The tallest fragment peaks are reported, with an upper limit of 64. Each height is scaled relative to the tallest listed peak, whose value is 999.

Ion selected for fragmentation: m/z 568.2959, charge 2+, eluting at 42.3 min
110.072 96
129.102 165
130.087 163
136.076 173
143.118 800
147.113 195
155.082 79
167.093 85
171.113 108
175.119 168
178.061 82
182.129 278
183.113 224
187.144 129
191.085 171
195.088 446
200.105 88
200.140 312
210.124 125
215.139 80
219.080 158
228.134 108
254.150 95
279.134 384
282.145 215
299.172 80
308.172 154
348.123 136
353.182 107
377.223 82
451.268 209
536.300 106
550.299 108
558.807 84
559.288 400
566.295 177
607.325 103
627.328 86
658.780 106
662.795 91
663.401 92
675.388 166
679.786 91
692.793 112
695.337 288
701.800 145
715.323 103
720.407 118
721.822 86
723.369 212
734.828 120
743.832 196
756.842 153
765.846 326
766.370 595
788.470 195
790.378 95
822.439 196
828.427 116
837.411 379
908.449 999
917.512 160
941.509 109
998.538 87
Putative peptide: QVAAAEDYLR
Match confidence: 0.90
Molecular formula: C49H78N14O17
Theoretical neutral mass: 1134.5669 Da
Backbone bonds with an ion: 7 of 9
Precursor neutral mass: 1134.577 Da
Order taken from the database: Q1-V2, Y8-L9
Fragment annotation:
y1 175.119
y3 451.268
y4 566.295
y5 695.337
y6 766.370
y7 837.411
y8 908.449
b2 228.134
b3 299.172
b2-H2O 210.124
b3-NH3 282.145
b4-NH3 353.182
a2 200.140
parent-H2O^2 559.288
Imm-Y 136.076
Probable co-eluting peptide: M(ox)AELAQVMVK (2+, m/z 568.30): y1 147.113, b2 219.080, b3 348.123, y3 377.223, y6 675.388, y7 788.470, y8 917.512

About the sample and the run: The sample is from Moorella thermoacetica ATCC 39073. Sample details: strain: ATCC 39073. The protease here was trypsin. The instrument was Orbitrap Fusion Lumos, and the fragmentation method was HCD.